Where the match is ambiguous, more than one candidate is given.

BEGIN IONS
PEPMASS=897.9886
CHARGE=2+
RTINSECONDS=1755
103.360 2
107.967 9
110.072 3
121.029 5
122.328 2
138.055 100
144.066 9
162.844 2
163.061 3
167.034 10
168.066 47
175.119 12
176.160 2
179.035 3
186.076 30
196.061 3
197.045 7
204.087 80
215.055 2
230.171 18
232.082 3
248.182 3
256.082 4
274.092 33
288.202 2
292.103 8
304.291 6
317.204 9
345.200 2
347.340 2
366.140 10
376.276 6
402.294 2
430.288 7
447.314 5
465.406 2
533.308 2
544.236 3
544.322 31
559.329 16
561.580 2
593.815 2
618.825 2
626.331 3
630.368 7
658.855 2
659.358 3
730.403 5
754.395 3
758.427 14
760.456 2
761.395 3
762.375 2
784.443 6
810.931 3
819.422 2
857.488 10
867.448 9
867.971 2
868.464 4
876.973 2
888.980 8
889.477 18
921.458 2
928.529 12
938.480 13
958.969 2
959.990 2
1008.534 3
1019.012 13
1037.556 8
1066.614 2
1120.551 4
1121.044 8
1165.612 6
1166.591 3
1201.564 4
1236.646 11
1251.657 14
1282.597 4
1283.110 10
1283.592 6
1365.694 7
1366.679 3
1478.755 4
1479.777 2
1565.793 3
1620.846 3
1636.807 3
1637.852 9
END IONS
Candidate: [+229.1629]-SLEAQVAHADQQLR (99%)
Modifications: a TMT 6/10/11-plex tag on the N-terminus; Molecular formula: C73[13C]4H128N23[15N]O25; Calculated monoisotopic mass: 1793.9587 Da; Precursor mass error: +2.2 ppm; Share of listed intensity explained: 34%; Backbone bonds with an ion: 12 of 13; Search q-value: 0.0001; Species: Rattus norvegicus
Labelled peaks: 110.072 [H immonium] | 175.119 [y1] | 230.171 [intact tag] | 288.202 [y2] | 317.204 [b1] | 402.294 [a2] | 430.288 [b2] | 533.308 [b8++] | 544.322 [y4] | 559.329 [b3] | 618.825 [y11++] | 626.331 [b10++] | 630.368 [b4] | 659.358 [y5] | 754.395 [b12++] | 758.427 [b5] | 810.931 [b13++] | 857.488 [b6] | 867.448 [y7] | 888.980 [precursor-H2O++] | 889.477 [precursor-NH3++] | 921.458 [y8-NH3] | 928.529 [b7] | 938.480 [y8] | 1037.556 [y9] | 1165.612 [y10] | 1236.646 [y11] | 1251.657 [b10] | 1365.694 [y12] | 1478.755 [y13] | 1620.846 [b13]

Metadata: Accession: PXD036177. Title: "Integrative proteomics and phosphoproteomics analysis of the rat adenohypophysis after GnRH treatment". The sample was sourced from Rattus norvegicus. Sample conditions: material: adenohypophysis; multiplexed conditions: negative control and GnRH (gonadorelin) treated. Proteins were proteolysed with trypsin. Fragmentation was carried out by HCD, with Q Exactive HF as the instrument.